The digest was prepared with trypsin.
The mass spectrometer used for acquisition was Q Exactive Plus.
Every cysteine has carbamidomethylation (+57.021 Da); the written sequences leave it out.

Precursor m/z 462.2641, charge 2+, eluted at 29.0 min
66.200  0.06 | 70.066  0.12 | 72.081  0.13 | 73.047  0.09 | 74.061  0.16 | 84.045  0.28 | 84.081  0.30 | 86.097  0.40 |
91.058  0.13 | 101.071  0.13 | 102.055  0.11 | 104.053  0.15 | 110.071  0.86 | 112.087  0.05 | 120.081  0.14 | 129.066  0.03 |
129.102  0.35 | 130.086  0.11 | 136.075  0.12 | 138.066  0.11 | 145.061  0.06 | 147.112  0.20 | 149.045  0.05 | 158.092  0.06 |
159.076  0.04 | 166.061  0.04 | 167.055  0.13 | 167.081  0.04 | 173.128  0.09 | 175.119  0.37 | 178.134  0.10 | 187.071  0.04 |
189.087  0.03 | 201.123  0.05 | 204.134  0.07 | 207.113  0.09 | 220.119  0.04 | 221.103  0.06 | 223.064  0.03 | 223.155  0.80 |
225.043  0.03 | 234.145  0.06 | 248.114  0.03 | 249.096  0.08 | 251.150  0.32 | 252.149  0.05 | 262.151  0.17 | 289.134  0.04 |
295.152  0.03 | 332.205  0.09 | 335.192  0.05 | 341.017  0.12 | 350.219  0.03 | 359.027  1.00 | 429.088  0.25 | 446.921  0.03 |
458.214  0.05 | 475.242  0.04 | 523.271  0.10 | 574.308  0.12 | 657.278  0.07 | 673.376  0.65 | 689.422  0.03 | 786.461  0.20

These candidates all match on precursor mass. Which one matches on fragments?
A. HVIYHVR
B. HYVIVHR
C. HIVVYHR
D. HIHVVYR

C.

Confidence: 0.99
Peak labels: 72.081 imm V | 86.097 imm L/I | 110.071 imm H | 112.087 imm R-NH3 | 136.075 imm Y | 158.092 y1-NH3+ | 175.119 y1+ | 223.155 a2+ | 251.150 b2+ | 295.152 y2-NH3+ | 332.205 b3-H2O+ | 350.219 b3+ | 458.214 y3-NH3+ | 475.242 y3+ | 574.308 y4+ | 673.376 y5+ | 786.461 y6+